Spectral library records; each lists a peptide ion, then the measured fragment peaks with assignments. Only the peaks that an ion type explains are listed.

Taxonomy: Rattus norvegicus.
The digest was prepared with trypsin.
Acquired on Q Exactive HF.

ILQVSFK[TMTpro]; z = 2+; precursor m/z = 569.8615
120.081 18 [Imm-F]
187.107 2 [internal VS]
199.180 35 [a2]
200.139 22 [internal QV-CO]
207.113 8 [internal SF-CO]
227.175 21 [b2]
228.134 8 [internal QV]
235.108 2 [internal SF]
242.150 21 [internal LQ]
297.156 5 [internal QVS-H2O]
305.214 12 [intact tag]
315.165 4 [internal QVS]
327.239 1 [a3]
341.218 3 [internal LQV]
355.234 28 [b3]
451.320 65 [y1]
598.388 37 [y2]
667.410 3 [y3-H2O]
685.420 100 [y3]
766.478 3 [y4-H2O]
784.488 44 [y4]
894.536 12 [y5-H2O]
895.520 8 [y5-NH3]
912.547 6 [y5]
How sure: 99%

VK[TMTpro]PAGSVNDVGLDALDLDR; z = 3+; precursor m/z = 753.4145
141.102 15 [internal PA-CO]
169.097 15 [internal PA]
175.119 25 [y1]
226.119 17 [internal PAG]
230.077 6 [internal ND]
305.214 19 [intact tag]
313.151 15 [internal PAGS]
329.146 7 [internal VND]
403.230 22 [y3]
412.219 5 [internal PAGSV]
515.352 9 [b2-NH3]
518.257 9 [y4]
532.378 75 [b2]
601.400 4 [internal K[TMTpro]PA]
631.341 8 [y5]
700.469 10 [b4]
702.379 43 [y6]
757.490 8 [b5]
816.526 4 [a6]
817.405 30 [y7]
826.511 12 [b6-H2O]
844.522 17 [b6]
930.489 15 [y8]
987.511 100 [y9]
1086.580 34 [y10]
1172.660 7 [b9]
1201.606 18 [y11]
1298.621 6 [y12-NH3]
1315.650 34 [y12]
1414.719 5 [y13]
1558.771 6 [y15]
1726.859 4 [y17]
How sure: 99%